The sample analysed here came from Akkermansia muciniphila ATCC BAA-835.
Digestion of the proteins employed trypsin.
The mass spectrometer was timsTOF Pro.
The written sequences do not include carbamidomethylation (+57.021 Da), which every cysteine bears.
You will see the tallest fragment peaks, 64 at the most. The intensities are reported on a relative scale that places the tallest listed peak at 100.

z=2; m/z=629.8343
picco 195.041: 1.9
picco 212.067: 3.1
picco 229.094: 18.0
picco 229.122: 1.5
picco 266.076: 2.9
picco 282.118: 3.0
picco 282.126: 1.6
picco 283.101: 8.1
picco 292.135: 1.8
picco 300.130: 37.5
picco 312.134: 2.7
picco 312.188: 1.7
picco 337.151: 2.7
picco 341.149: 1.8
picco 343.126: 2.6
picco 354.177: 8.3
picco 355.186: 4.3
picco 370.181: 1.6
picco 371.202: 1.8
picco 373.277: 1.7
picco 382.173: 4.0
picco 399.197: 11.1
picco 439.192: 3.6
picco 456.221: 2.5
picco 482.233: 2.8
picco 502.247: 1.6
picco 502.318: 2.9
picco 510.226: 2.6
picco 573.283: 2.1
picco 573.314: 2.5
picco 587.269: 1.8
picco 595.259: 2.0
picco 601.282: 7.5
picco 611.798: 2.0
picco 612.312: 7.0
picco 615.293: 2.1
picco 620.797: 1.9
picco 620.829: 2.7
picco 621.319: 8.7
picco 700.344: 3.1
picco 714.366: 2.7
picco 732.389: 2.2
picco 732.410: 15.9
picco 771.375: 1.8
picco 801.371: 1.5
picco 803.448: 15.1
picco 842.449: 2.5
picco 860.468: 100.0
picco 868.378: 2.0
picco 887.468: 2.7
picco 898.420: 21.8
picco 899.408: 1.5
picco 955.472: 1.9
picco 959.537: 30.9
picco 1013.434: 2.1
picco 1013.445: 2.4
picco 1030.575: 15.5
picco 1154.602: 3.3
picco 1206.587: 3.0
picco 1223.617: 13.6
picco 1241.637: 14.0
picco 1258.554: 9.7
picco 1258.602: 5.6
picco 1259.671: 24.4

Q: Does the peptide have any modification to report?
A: No modification to report.

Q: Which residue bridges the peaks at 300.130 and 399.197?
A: The spacing of 99.067 matches valine (V), whose residue mass is 99.068.

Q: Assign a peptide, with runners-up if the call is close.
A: NNAVGATEEILK [0.99]

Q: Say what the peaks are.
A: 860.468 (y8); 300.130 (b3); 959.537 (y9); 229.094 (b2); 732.410 (y6); 1030.575 (y10); 803.448 (y7); 399.197 (b4); 621.319 (p-NH3^2+); 283.101 (b3-NH3); 382.173 (b4-NH3); 439.192 (b5-NH3); 212.067 (b2-NH3); 282.118 (b3-H2O); 502.318 (y4); 620.829 (p-H2O^2+); 510.226 (b6-NH3); 456.221 (b5); 868.378 (b9-H2O); 371.202 (a4); 373.277 (y3)

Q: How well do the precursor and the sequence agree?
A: The deviation from the calculated m/z of 629.8355 is -1.9 ppm.

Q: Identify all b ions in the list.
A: b2, b3, b4 and b5.